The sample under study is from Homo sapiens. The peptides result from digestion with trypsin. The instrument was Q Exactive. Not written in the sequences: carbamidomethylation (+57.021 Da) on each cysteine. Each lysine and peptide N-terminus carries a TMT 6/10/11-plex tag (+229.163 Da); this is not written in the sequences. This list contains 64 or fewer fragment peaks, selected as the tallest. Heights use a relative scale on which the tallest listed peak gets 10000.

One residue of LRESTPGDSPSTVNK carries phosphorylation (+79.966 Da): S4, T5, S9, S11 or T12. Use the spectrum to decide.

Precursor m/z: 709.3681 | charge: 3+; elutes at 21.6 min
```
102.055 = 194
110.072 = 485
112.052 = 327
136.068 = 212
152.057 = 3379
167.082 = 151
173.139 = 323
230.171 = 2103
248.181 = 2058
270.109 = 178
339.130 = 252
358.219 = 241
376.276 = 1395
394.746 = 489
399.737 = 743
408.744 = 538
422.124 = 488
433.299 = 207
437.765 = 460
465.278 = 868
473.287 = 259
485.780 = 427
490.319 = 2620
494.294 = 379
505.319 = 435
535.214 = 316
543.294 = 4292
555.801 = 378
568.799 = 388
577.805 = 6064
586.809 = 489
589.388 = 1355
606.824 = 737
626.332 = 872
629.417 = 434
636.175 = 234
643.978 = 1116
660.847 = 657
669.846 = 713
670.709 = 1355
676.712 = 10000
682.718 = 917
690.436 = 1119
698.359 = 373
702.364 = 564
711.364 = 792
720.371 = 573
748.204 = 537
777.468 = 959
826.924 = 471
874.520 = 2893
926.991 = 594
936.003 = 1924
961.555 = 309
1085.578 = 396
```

It sits on S9: LRESTPGDS(ph)PSTVNK. Modification at S9 explains y6(2+) at 437.765, y5 at 777.468 and y6 at 874.520; modification at S11 does not. Take y4 at 690.436, y5 at 777.468 and y6 at 874.520: this evidence fits S9 and not T12. Checked against b5(2+) at 408.744, b7(2+) at 485.780 and b8(2+) at 543.294: S9 fits, no fit for T5.

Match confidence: almost certain
Interpreted peaks:
676.712	p-H3PO4(3+)
577.805	b9-H3PO4(2+)
543.294	b8(2+)
874.520	y6
490.319	y2
230.171	cleaved tag
376.276	y1
589.388	y3
690.436	y4
777.468	y5
626.332	b10-H3PO4(2+)
399.737	b5-H2O(2+)
606.824	y10-H3PO4(2+)
669.846	b11-H3PO4(2+)
720.371	b12-H3PO4(2+)
408.744	b5(2+)
826.924	b14-H3PO4(2+)
437.765	y6(2+)
485.780	b7(2+)
1085.578	b8
358.219	b4(2+)
102.055	immonium E
270.109	internal PGD